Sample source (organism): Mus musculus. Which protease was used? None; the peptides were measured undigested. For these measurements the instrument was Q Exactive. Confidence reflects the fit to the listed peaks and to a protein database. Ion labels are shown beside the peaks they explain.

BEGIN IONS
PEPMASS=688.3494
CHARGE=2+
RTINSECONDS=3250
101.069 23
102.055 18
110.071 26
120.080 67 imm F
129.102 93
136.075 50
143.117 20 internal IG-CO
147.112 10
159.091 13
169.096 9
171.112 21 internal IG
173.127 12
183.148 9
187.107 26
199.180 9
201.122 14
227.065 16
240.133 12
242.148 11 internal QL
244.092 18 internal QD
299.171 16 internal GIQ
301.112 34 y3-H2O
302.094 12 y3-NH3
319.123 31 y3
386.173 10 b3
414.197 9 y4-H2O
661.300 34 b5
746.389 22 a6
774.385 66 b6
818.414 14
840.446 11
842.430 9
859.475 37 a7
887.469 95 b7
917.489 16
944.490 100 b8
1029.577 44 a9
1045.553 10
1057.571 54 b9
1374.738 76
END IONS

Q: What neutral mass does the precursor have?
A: From (m/z − 1.00728) × 2 we get 1374.684 Da.

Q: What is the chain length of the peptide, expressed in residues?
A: Number of residues: 12.

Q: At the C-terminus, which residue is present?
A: G, glycine.

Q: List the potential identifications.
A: RNDFQLIGIQDG
Probability: 99%

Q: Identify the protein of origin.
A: Eukaryotic translation initiation factor 5A-1 (Eif5a, P63242), residues 86 to 97.

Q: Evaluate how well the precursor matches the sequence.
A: Theory gives m/z 688.3519; the error is then -3.6 ppm.

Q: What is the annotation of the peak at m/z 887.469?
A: The ion observed at m/z 887.469 is b7. It represents the first 7 residues (RNDFQLI), charge 1+.